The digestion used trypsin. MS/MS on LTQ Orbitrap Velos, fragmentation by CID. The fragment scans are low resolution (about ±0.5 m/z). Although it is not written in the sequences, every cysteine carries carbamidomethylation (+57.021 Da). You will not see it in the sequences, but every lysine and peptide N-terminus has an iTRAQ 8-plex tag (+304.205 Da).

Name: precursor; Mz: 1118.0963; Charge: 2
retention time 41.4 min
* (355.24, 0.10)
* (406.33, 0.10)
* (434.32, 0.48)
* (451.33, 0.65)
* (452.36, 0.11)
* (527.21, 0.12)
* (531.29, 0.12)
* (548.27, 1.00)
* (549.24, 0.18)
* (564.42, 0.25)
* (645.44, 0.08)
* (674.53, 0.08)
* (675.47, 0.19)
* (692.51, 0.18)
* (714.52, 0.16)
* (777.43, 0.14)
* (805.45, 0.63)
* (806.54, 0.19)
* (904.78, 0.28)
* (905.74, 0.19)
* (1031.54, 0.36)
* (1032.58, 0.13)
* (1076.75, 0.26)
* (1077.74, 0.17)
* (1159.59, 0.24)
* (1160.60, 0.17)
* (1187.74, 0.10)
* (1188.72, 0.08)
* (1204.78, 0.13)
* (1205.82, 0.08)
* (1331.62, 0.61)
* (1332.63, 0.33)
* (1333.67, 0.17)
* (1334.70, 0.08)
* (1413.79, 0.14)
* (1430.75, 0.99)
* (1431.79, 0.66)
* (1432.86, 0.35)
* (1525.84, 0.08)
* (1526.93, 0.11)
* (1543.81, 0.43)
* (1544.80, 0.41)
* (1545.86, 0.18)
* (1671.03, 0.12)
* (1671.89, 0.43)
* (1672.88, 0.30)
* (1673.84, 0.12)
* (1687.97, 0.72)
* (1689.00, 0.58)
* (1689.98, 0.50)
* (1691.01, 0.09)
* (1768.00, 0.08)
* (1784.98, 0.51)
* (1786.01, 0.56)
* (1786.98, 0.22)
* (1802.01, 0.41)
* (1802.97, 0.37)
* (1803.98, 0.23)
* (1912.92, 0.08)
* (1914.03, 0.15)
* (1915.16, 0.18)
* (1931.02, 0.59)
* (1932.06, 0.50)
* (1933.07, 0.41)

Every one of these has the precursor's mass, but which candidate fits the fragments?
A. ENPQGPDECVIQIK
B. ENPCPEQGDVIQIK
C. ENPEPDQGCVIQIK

Option B: ENPCPEQGDVIQIK.

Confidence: 99%
Identified fragments:
y1	451.33
y2	564.42
y3	692.51
y5	904.78
y7	1076.75
y8	1204.78
y12	1687.97
y13	1802.01
b1	434.32
b2	548.27
b3	645.44
b4	805.45
b6	1031.54
b7	1159.59
b9	1331.62
b11	1543.81
b12	1671.89
b13	1784.98
y3-H2O	674.53
y3-NH3	675.47
y8-NH3	1187.74
y12-NH3	1671.03
b2-NH3	531.29
b11-H2O	1525.84
b13-NH3	1768.00
a1	406.33
a4	777.43
y10-NH3 or b10-NH3	1413.79
b10 or y10	1430.75
y1 iso1	452.36
b2 iso1	549.24
b4 iso1	806.54
y5 iso1	905.74
b6 iso1	1032.58
y7 iso1	1077.74
b7 iso1	1160.60
y8-NH3 iso1	1188.72
y8 iso1	1205.82
b9 iso1	1332.63
b11 iso1	1544.80
b12 iso1	1672.88
y12 iso1	1689.00
b13 iso1	1786.01
y13 iso1	1802.97